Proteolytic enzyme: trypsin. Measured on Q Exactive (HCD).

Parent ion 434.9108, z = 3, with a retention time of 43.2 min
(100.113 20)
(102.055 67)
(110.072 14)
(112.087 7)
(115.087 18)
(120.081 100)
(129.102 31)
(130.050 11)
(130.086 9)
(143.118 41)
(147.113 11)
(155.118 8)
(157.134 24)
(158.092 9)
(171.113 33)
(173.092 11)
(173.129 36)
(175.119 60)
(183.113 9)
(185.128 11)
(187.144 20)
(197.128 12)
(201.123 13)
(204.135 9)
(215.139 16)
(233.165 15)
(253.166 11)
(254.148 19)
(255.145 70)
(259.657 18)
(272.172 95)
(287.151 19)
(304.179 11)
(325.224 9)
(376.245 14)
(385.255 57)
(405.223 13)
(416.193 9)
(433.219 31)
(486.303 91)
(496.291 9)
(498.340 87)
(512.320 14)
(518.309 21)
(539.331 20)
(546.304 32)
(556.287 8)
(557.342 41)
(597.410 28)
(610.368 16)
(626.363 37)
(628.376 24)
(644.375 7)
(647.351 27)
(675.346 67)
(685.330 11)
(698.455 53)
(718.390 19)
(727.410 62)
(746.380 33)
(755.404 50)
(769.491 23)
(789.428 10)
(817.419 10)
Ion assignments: 120.081 imm. F, 272.172 y2, 486.303 y4, 255.145 y2-NH3, 675.346 b5, 102.055 imm. E, 175.119 y1, 385.255 y3, 557.342 y5, 746.380 b6, 546.304 b4, 433.219 b3, 647.351 a5, 628.376 y6, 518.309 a4, 187.144 internal-TL-CO, 539.331 y5-H2O, 287.151 b2-NH3, 718.390 a6, 610.368 y6-H2O, 215.139 internal-TL, 405.223 a3, 197.128 internal-TL-H2O, 173.092 internal-AT, 304.179 b2, 789.428 a7, 817.419 b7, 158.092 y1-NH3, 416.193 b3-NH3, 556.287 b10-NH3^2+, 112.087 imm. R-NH3
Suggested sequence: FRELEAATLPR
Confidence: low
Other candidates: FRELEAATIPR, low
Leucine and isoleucine cannot be told apart here.